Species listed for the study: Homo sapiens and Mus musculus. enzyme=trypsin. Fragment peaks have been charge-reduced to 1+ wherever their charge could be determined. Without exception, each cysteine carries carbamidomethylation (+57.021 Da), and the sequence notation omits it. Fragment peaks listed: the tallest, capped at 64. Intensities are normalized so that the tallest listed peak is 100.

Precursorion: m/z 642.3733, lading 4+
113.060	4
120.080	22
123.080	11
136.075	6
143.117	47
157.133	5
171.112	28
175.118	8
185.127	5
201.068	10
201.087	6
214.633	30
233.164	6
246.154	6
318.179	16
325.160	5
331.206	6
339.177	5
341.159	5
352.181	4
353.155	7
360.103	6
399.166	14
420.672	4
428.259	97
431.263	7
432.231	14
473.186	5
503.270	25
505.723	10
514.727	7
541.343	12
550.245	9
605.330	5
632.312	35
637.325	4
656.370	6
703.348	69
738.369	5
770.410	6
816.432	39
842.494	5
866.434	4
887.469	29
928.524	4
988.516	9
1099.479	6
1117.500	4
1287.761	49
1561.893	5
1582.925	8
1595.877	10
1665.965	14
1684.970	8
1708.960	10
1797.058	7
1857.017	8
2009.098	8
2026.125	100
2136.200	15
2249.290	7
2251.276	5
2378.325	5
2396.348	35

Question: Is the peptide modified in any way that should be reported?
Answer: No, there is none to report.

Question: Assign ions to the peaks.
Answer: 2026.13 = b18; 428.26 = y4; 143.12 = a2; 2396.35 = y21; 214.63 = y4^2; 171.11 = b2; 120.08 = imm(F); 318.18 = b3; 2136.20 = y19; 1665.97 = b15-H2O; 541.34 = y5; 2009.10 = b18-NH3; 175.12 = y1; 1582.93 = b14; 2249.29 = y20; 1797.06 = b16; 431.26 = b4; 770.41 = y7; 656.37 = y6; 331.21 = y3; 842.49 = b15^2; 2378.33 = y21-H2O

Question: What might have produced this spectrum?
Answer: GLFIIDDKGILRQITINDLPVGR, probability 95%

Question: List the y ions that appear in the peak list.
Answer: y1, y3, y4, y5, y6, y7, y19, y20 and y21.

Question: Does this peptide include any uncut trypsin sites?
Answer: Yes, 2: after K8 and R12.